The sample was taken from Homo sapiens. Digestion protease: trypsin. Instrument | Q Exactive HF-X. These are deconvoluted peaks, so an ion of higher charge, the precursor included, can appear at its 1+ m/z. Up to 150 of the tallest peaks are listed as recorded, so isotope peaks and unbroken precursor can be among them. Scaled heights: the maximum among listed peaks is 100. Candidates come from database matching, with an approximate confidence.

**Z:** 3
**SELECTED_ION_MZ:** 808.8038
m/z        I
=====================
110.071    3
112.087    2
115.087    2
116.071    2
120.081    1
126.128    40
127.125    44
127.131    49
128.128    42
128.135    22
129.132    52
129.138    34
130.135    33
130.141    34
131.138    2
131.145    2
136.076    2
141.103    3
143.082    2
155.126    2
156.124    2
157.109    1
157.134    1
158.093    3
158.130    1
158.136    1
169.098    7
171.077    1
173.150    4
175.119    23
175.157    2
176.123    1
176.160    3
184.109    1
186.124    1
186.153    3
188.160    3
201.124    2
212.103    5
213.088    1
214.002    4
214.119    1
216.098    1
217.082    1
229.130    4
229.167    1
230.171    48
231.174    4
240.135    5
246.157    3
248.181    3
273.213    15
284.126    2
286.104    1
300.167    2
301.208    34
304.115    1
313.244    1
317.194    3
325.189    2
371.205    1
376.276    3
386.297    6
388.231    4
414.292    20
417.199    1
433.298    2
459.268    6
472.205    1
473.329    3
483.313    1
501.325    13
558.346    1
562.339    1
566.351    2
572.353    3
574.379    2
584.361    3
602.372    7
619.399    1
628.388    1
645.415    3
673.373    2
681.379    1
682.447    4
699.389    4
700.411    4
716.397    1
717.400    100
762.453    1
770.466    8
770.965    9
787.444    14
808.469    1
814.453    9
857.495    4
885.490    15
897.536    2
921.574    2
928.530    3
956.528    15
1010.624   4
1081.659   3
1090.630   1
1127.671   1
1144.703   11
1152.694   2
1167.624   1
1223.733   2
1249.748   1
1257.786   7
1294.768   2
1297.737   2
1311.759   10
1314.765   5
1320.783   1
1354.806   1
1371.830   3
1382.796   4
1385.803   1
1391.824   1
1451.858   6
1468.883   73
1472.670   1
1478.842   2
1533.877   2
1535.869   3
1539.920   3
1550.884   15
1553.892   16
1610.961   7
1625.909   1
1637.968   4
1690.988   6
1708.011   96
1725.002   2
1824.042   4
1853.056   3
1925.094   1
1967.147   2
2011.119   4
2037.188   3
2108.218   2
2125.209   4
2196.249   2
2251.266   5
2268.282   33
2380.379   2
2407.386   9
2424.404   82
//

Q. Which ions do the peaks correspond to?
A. y1+ +R = 175.119; y2+ +A = 246.157; y3+ +A = 317.194; y4+ +A = 388.231; y5+ +A = 459.268; y6+ +L = 572.353; y7+ +Q = 700.411; y8+ +S = 787.444; y9+ +K[TMT6plex] = 1144.703; y10+ +L = 1257.786; y11+ +N = 1371.830; y12+ +P = 1468.883; y13+ +A = 1539.920; y13++ = 770.466; y14+ +A = 1610.961; y15+ +P = 1708.011; y18+ +STD = 2011.119; b1+ +[TMT6plex]-A = 301.208; b2+ +L = 414.292; b3+ +S = 501.325; b4+ +T = 602.372; b5+ +D = 717.400; b6+ +P = 814.453; b7+ +A = 885.490; b8+ +A = 956.528; b10+ +PN = 1167.624; b12+ +LK[TMT6plex] = 1637.968; b13+ +S = 1725.002; b14+ +Q = 1853.056; b16+ +LA = 2037.188; b17+ +A = 2108.218; y1-H2O+ = 157.109; y1-NH3+ = 158.093; y2-NH3+ = 229.130; y3-NH3+ = 300.167; y4-NH3+ = 371.205; y9-NH3+ = 1127.671; y11-NH3+ = 1354.806; y12-NH3+ = 1451.858; y15-NH3+ = 1690.988; b3-H2O+ = 483.313; b4-H2O+ = 584.361; b5-H2O+ = 699.389; a1+ = 273.213; a2+ = 386.297; a3+ = 473.329; a4+ = 574.379; a7+ = 857.495; a8+ = 928.530; p+ = 2424.404; internal AA-CO = 115.087; internal PA-CO = 141.103; internal AA = 143.082; internal PA = 169.098; internal PN-CO = 184.109; internal LS = 201.124; internal PN = 212.103; internal DP = 213.088; internal AAA = 214.119; internal SQ = 216.098; internal TD = 217.082; internal PAA = 240.135; internal DPA = 284.126; internal STD-H2O = 286.104; internal STD = 304.115; internal PNL = 325.189; internal LSTD = 417.199; internal PNLK[TMT6plex] = 682.447; internal PNLK[TMT6plex]SQ = 897.536; immonium R-NH3 = 112.087; intact tag = 230.171; reporter = 126.128; reporter = 127.125; reporter = 127.131; reporter = 128.128; reporter = 128.135; reporter = 129.132; reporter = 129.138; reporter = 130.135; reporter = 130.141; reporter = 131.138; reporter = 131.145; y1+ 13C = 176.123; intact tag 13C = 231.174; y13++ 13C = 770.965

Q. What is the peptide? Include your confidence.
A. [TMT6plex]-ALSTDPAAPNLK[TMT6plex]SQLAAAAR
Certainty: 0.99